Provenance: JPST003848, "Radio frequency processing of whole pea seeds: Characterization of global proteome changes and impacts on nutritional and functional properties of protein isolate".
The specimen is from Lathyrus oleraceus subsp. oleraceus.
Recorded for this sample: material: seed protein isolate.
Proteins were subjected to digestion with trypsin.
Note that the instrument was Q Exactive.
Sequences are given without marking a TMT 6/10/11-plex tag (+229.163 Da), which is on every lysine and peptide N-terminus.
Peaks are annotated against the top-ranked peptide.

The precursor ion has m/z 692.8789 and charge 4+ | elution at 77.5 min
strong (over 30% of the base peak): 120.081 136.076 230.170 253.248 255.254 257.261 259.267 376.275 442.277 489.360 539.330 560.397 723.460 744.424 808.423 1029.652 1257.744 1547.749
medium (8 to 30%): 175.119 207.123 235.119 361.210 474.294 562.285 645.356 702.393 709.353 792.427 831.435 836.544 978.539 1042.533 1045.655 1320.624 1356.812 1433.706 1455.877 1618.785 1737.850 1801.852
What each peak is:
| m/z | ion |
|---|---|
| 120.081 | F immonium |
| 136.076 | Y immonium |
| 207.123 | int. PH-CO |
| 230.170 | tag ion |
| 235.119 | int. PH |
| 376.275 | y1 |
| 489.360 | y2 |
| 560.397 | y3 |
| 562.285 | b3 |
| 645.356 | b4-CH4SO |
| 709.353 | b4 |
| 723.460 | y4 |
| 744.424 | b5-CH4SO |
| 808.423 | b5 |
| 836.544 | y5 |
| 978.539 | b7-CH4SO |
| 1042.533 | b7 |
| 1320.624 | b9 |
| 1433.706 | b10 |
| 1547.749 | b11 |
| 1618.785 | b12 |
| 1801.852 | b14-H2O |
Suggested sequence: NAM(+15.99)FVPHYN(+0.98)LNANSIIYALK [very likely]
PTMs: oxidation on M3 and deamidation on N9
Chemical formula: C122[13C]8H200N28[15N]2O34S
Monoisotopic mass: 2767.4773 Da
Precursor error: +3.3 ppm
Bond coverage: 13 of 19
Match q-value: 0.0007
Precursor neutral mass: 2767.486 Da
Order taken from the database: N1-M3, P6-H7, Y8-N9, N13-I15